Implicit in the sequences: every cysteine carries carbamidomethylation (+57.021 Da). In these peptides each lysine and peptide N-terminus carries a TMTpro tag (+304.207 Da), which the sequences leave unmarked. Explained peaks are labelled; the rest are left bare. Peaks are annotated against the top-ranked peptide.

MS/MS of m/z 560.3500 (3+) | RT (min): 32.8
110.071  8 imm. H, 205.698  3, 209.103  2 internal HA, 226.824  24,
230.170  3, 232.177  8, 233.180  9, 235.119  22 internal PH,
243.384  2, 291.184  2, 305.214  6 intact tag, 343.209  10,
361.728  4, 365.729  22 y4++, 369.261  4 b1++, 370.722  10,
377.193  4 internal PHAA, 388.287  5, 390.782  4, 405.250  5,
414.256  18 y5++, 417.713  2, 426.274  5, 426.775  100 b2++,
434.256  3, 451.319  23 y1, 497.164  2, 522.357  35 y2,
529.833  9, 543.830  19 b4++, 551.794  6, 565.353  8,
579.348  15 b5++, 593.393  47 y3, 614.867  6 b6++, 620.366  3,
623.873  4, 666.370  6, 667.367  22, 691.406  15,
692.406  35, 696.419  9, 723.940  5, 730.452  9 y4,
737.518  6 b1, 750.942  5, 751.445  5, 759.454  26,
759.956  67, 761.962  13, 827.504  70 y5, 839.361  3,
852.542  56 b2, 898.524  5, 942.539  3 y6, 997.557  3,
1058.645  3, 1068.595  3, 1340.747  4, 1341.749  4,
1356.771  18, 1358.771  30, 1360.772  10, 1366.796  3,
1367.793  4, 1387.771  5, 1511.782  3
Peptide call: KDPHAAK
Probability correct: 99%
Theoretical neutral mass: 1678.0348 Da
Precursor mass error: -3.9 ppm
Stretches of unproven order: none

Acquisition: Protease used: trypsin. Acquisition instrument: Orbitrap Fusion Lumos.